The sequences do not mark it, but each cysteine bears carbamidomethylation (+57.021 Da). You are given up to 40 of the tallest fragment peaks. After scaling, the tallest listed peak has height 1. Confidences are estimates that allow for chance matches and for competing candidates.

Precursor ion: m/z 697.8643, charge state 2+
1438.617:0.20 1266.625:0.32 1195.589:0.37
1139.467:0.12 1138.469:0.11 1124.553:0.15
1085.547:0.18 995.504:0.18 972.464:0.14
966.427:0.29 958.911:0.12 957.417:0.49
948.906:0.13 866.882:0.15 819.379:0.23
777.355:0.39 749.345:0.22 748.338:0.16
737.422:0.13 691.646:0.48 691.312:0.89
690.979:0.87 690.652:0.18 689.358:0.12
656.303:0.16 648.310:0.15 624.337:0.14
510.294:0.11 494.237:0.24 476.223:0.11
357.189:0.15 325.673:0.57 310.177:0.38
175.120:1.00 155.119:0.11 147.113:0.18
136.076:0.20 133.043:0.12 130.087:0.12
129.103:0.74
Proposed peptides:
  KAAEEEINSLYK, 99%
Modified residues: none | Precursor neutral mass: 1393.714 Da | Order taken from the database: none
Ion assignments: 129.10 y1-H2O, 130.09 y1-NH3, 136.08 Y immonium, 147.11 y1, 310.18 y2, 510.29 y4, 624.34 y5, 737.42 y6, 972.46 b9, 995.50 y8, 1085.55 b10, 1124.55 y9, 1195.59 y10, 1266.63 y11
Probable second peptide in the scan: RAEFSGECSNLADRGFDR [z=3] - 175.12 y1, 357.19 b3, 494.24 y4, 648.31 b6, 777.36 b7, 1138.47 b10

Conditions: The sample was sourced from Homo sapiens. Experimental condition: material: lens fiber cells; extract: urea-insoluble fraction; lens region: outer nucleus. The proteins underwent trypsin digestion. Recorded with HCD fragmentation (instrument: Q Exactive).